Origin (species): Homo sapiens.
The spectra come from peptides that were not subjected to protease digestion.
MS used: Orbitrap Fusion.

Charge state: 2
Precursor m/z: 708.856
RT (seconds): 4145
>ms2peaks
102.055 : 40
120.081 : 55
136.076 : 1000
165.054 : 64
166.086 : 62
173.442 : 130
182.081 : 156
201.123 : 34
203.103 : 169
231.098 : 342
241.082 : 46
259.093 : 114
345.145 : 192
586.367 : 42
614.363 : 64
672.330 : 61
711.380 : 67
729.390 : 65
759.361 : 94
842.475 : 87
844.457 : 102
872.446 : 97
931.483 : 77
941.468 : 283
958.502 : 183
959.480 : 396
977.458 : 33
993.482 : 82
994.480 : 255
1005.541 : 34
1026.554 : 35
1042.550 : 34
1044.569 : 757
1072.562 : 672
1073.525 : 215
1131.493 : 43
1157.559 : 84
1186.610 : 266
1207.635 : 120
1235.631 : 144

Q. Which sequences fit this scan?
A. TEIDGRSISLYY (secure)

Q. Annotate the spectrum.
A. 102.055 -> imm E, 136.076 -> imm Y, 182.081 -> y1+, 201.123 -> int SI, 203.103 -> a2+, 231.098 -> b2+, 345.145 -> y2+, 672.330 -> b6+, 759.361 -> b7+, 844.457 -> a8+, 872.446 -> b8+, 931.483 -> a9+, 941.468 -> b9-H2O+, 958.502 -> y8+, 959.480 -> b9+, 1044.569 -> a10+, 1072.562 -> b10+, 1073.525 -> y9+, 1186.610 -> y10+, 1207.635 -> a11+, 1235.631 -> b11+

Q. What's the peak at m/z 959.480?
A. The peak at m/z 959.480 is the ion b9+, which here means the first 9 residues (TEIDGRSIS), charge 1+.

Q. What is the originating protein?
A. Nucleolin (NCL, P19338), residues 452 to 463.

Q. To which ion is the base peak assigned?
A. Ion imm Y is the peak at m/z 136.076: the immonium ion of tyrosine.

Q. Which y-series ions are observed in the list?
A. y1, y2, y8, y9 and y10.